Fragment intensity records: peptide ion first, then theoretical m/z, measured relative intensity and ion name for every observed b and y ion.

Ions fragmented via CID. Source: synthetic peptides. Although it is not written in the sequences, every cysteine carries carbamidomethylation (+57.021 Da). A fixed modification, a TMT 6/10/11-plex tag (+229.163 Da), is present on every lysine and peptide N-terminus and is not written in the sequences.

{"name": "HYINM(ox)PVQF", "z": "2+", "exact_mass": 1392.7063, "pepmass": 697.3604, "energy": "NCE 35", "mz": [294.14, 367.23, 379.21, 393.21, 452.73, 490.27, 501.26, 530.29, 550.79, 614.82, 637.30, 643.38, 751.34, 757.42, 864.43, 904.45, 1001.51, 1027.49, 1100.58], "relInt": [100, 50, 40, 10, 190, 280, 60, 50, 440, 999, 50, 180, 80, 110, 20, 669, 10, 30, 430], "annotation": ["y2", "b1", "b4^2", "y3", "b5^2", "y4", "b6^2", "b2", "b7^2", "b8^2", "y5", "b3", "y6", "b4", "y7", "b5", "b6", "y8", "b7"]}

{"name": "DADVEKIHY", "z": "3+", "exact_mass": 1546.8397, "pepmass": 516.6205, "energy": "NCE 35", "mz": [182.08, 319.14, 345.20, 395.24, 416.23, 432.22, 459.77, 509.30, 531.26, 558.82, 566.81, 602.33, 615.36, 630.33, 683.89, 759.37], "relInt": [10, 220, 30, 50, 10, 50, 40, 330, 300, 549, 10, 100, 999, 30, 100, 30], "annotation": ["y1", "y2", "b1", "y4^2", "b2", "y3", "y5^2", "y6^2", "b3", "b6^2", "y7^2", "y8^2", "b7^2", "b4", "b8^2", "b5"]}

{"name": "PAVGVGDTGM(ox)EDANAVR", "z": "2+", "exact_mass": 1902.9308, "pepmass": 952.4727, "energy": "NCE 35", "mz": [398.26, 459.27, 497.33, 530.30, 554.35, 645.33, 653.42, 710.44, 753.85, 774.37, 825.47, 926.51, 978.43, 983.54, 1079.48, 1130.57, 1194.51, 1251.53, 1259.61, 1350.60, 1374.64, 1407.62, 1445.68, 1506.69, 1559.72, 1577.72, 1630.76, 1729.83], "relInt": [190, 20, 300, 589, 190, 110, 250, 60, 10, 40, 999, 60, 30, 40, 529, 60, 40, 170, 60, 40, 300, 240, 20, 70, 20, 20, 20, 70], "annotation": ["b2", "y4", "b3", "y5", "b4", "y6", "b5", "b6", "y15^2", "y7", "b7", "b8", "y9", "b9", "y10", "b10", "y11", "y12", "b11", "y13", "b12", "y14", "b13", "y15", "b14", "y16", "b15", "b16"]}

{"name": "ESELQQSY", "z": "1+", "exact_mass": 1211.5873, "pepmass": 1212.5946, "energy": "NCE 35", "mz": [359.21, 446.24, 575.29, 688.37, 816.43, 944.49, 1031.52], "relInt": [151, 170, 980, 659, 999, 754, 377], "annotation": ["b1", "b2", "b3", "b4", "b5", "b6", "b7"]}

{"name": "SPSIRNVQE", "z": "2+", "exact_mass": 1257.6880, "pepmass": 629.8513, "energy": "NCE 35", "mz": [276.12, 317.20, 375.19, 385.74, 414.26, 442.76, 471.75, 489.23, 492.30, 501.29, 556.32, 614.37, 645.33, 758.42, 770.47, 845.45, 884.52, 942.50, 983.58], "relInt": [40, 420, 10, 140, 20, 130, 40, 10, 180, 160, 999, 360, 40, 40, 50, 40, 10, 909, 40], "annotation": ["y2", "b1", "y3", "b5^2", "b2", "b6^2", "y8^2", "y4", "b7^2", "b3", "b8^2", "b4", "y5", "y6", "b5", "y7", "b6", "y8", "b7"]}

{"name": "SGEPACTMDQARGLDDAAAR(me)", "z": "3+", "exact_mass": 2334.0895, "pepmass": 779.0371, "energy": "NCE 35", "mz": [316.65, 317.20, 331.21, 374.22, 402.25, 479.76, 503.27, 515.28, 517.27, 579.30, 600.32, 632.30, 636.82, 671.36, 702.34, 745.38, 752.86, 767.35, 802.41, 831.39, 832.88, 852.41, 909.92, 916.92, 932.43, 958.51, 967.43, 981.44, 1002.95, 1009.95, 1029.54, 1038.47, 1063.47, 1073.99, 1157.60, 1178.50, 1306.56, 1403.67, 1664.75], "relInt": [10, 30, 10, 30, 380, 10, 290, 10, 340, 569, 20, 50, 60, 90, 40, 90, 100, 280, 150, 60, 40, 50, 719, 410, 130, 90, 999, 20, 150, 140, 20, 260, 40, 230, 20, 400, 20, 10, 10], "annotation": ["y6^2", "b1", "y3", "b2", "y4", "y9^2", "b3", "y10^2", "y5", "y11^2", "b4", "y6", "y12^2", "b5", "y13^2", "y7", "y14^2", "b12^2", "y8", "b6", "y15^2", "b14^2", "b15^2", "y17^2", "b7", "y9", "b16^2", "y18^2", "b17^2", "y19^2", "y10", "b18^2", "b8", "b19^2", "y11", "b9", "b10", "y13", "y15"]}

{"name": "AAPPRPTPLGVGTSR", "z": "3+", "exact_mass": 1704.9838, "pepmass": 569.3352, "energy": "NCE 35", "mz": [175.12, 210.61, 301.21, 345.20, 361.73, 363.20, 372.24, 393.73, 420.22, 444.25, 460.78, 469.30, 492.78, 509.31, 519.29, 576.31, 594.36, 619.35, 643.89, 667.88, 672.40, 689.39, 703.40, 722.93, 766.44, 786.45, 887.49, 984.55], "relInt": [122, 24, 268, 73, 999, 49, 828, 146, 146, 49, 146, 171, 73, 24, 73, 244, 390, 49, 439, 658, 487, 97, 512, 487, 779, 634, 73, 828], "annotation": ["y1", "y4^2", "b1", "y7^2", "b5^2", "y3", "b2", "y8^2", "y4", "y9^2", "b7^2", "b3", "y10^2", "b8^2", "y5", "y6", "b10^2", "y12^2", "b11^2", "y13^2", "b12^2", "y7", "y14^2", "b13^2", "b14^2", "y8", "y9", "y10"]}

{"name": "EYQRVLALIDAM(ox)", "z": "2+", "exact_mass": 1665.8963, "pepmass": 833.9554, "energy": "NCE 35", "mz": [359.21, 509.80, 545.32, 601.86, 650.33, 658.40, 715.91, 751.43, 762.41, 806.44, 905.50, 1018.59, 1089.63, 1202.71, 1308.70, 1315.79, 1430.82], "relInt": [10, 20, 30, 110, 10, 130, 999, 200, 20, 20, 10, 40, 30, 40, 10, 40, 10], "annotation": ["b1", "b6^2", "b7^2", "b8^2", "b3", "b9^2", "b10^2", "b11^2", "y7", "b4", "b5", "b6", "b7", "b8", "y11", "b9", "b10"]}

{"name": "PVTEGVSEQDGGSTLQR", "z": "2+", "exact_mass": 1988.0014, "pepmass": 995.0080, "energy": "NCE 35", "mz": [416.26, 426.29, 517.31, 527.34, 604.34, 638.81, 656.38, 661.36, 713.40, 718.38, 812.47, 833.41, 899.50, 961.47, 1028.55, 1090.51, 1156.60, 1177.54, 1271.63, 1276.61, 1328.65, 1333.63, 1385.67, 1462.68, 1472.71, 1563.72, 1573.75, 1662.79, 1686.84, 1814.90], "relInt": [20, 110, 20, 80, 10, 30, 220, 20, 160, 999, 210, 50, 80, 130, 110, 50, 70, 210, 699, 40, 20, 250, 20, 60, 20, 130, 10, 20, 20, 50], "annotation": ["y3", "b2", "y4", "b3", "y5", "y12^2", "b4", "y6", "b5", "y7", "b6", "y8", "b7", "y9", "b8", "y10", "b9", "y11", "b10", "y12", "b11", "y13", "b12", "y14", "b13", "y15", "b14", "y16", "b15", "b16"]}

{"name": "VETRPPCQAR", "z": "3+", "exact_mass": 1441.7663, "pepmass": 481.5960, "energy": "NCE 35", "mz": [175.12, 246.16, 316.15, 329.24, 358.22, 364.68, 374.21, 406.75, 442.73, 455.27, 458.28, 493.25, 534.25, 535.29, 557.77, 559.33, 599.32, 631.30, 634.83, 715.43, 728.35], "relInt": [120, 20, 70, 110, 390, 669, 40, 80, 80, 90, 939, 999, 80, 110, 90, 100, 230, 140, 250, 30, 549], "annotation": ["y1", "y2", "y5^2", "b1", "b4^2", "y6^2", "y3", "b5^2", "y7^2", "b6^2", "b2", "y8^2", "y4", "b7^2", "y9^2", "b3", "b8^2", "y5", "b9^2", "b4", "y6"]}